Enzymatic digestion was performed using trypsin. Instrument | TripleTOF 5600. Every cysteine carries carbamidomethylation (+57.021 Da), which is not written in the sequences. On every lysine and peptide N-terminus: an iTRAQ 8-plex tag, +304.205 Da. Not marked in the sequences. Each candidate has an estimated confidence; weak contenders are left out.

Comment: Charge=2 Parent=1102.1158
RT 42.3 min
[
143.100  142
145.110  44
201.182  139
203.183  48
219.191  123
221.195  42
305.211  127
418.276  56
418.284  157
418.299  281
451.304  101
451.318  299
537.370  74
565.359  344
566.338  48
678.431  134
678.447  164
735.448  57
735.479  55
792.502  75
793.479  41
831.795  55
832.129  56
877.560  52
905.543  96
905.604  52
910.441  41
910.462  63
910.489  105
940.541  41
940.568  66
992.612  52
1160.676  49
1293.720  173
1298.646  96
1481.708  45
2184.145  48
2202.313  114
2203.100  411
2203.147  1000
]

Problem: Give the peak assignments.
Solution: 451.318 -> y1, 566.338 -> y2, 910.489 -> y5, 418.299 -> b1, 565.359 -> b2, 678.447 -> b3, 735.479 -> b4, 792.502 -> b5, 992.612 -> b7, 1293.720 -> b9, 1160.676 -> b8-H2O, 537.370 -> a2, 305.211 -> tag ion

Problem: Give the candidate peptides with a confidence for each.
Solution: {"LFIGGISWDTNEDK": "99%"}

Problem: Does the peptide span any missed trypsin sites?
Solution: Missed sites: 0.

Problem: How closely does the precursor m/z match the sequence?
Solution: We calculate m/z 1102.0964, so the error is +17.6 ppm.

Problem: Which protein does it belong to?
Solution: Heterogeneous nuclear ribonucleoprotein (Ahy_B09g098217, A0A444XQW6), residues 8 to 21; the same sequence is also encoded elsewhere (other genes: 2).

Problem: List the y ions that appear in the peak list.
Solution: y1, y2 and y5.